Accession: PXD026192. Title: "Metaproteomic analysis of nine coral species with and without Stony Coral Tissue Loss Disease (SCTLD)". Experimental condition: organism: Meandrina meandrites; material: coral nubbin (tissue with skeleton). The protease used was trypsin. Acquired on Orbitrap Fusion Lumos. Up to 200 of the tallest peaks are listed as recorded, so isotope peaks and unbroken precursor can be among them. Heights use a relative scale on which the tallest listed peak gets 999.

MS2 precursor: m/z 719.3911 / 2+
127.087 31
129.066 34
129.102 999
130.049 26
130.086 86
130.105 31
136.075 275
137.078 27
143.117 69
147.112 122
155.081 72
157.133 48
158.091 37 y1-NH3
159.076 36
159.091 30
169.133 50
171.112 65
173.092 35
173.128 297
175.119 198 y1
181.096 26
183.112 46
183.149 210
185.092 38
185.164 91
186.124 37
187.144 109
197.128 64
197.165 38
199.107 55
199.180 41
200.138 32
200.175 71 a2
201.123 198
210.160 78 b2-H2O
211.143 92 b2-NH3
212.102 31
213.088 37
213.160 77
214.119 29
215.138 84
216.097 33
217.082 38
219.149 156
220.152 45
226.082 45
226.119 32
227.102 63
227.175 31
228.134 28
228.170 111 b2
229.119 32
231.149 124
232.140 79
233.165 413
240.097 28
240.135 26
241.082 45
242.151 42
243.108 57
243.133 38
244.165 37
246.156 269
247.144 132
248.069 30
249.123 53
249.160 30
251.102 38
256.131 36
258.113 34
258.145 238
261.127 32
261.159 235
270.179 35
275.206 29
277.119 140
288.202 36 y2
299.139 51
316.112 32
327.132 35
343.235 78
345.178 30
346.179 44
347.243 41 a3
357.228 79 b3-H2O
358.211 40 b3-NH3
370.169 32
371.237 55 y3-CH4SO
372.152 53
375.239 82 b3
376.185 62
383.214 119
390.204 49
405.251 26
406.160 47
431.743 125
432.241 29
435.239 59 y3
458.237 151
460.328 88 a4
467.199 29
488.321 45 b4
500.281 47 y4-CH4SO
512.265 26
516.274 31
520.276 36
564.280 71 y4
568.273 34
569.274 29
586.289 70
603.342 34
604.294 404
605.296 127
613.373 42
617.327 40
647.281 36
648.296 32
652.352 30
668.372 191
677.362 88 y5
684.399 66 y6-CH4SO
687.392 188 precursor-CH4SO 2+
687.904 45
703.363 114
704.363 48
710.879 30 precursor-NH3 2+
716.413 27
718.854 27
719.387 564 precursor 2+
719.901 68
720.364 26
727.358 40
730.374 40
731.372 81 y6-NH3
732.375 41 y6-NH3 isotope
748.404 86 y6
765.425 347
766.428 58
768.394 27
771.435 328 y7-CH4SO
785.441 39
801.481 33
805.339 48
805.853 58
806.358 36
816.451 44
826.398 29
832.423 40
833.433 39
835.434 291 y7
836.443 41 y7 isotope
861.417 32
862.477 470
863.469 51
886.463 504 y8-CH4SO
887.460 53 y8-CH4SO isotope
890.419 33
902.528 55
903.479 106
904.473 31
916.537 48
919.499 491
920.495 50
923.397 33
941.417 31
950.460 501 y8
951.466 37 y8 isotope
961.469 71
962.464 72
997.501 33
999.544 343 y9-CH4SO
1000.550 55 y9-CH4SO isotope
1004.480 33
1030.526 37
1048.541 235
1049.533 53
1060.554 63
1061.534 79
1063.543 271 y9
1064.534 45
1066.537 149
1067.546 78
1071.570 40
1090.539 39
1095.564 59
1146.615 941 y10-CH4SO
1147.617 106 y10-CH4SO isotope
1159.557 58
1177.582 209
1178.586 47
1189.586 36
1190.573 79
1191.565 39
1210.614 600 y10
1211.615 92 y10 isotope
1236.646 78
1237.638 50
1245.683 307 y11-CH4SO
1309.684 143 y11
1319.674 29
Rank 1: KVFIDSAIEM[Oxidation]LR [confident]
Modifications: oxidation on M10
Formula: C64H108N16O19S
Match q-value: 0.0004
Residues whose order the peaks leave open: none